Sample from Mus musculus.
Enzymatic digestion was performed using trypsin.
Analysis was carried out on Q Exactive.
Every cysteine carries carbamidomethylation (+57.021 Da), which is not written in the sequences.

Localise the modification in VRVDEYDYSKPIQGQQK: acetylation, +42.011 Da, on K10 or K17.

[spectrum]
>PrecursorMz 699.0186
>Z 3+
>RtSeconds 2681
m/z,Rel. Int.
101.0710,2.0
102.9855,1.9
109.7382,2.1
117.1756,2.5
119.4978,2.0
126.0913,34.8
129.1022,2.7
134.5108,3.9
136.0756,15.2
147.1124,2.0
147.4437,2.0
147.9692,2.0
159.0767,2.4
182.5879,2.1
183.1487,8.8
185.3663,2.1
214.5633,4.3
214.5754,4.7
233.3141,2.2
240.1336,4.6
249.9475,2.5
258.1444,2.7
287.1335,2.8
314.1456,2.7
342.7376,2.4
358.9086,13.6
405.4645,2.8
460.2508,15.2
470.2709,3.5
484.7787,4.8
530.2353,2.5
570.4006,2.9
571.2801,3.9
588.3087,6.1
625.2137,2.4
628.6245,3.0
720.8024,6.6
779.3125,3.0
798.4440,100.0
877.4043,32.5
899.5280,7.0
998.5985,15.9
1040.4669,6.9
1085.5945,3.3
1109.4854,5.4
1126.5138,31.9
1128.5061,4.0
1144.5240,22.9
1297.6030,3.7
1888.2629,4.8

The evidence from y4 at 460.2508, y5 at 588.3087 and y7 at 798.4440 fits K10 and not K17. The site is K10, that is, VRVDEYDYSK(+42.01)PIQGQQK.

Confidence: 0.99
Fragment assignments: 101.0710 (Q immonium), 126.0913 (K(ac)-17 immonium), 129.1022 (y1-18), 136.0756 (Y immonium), 147.1124 (y1), 258.1444 (y2-17), 314.1456 (QGQ internal), 460.2508 (y4), 470.2709 (b4), 484.7787 (y8^2), 571.2801 (y5-17), 588.3087 (y5), 798.4440 (y7), 877.4043 (b7), 1040.4669 (b8), 1109.4854 (b9-18), 1297.6030 (b10)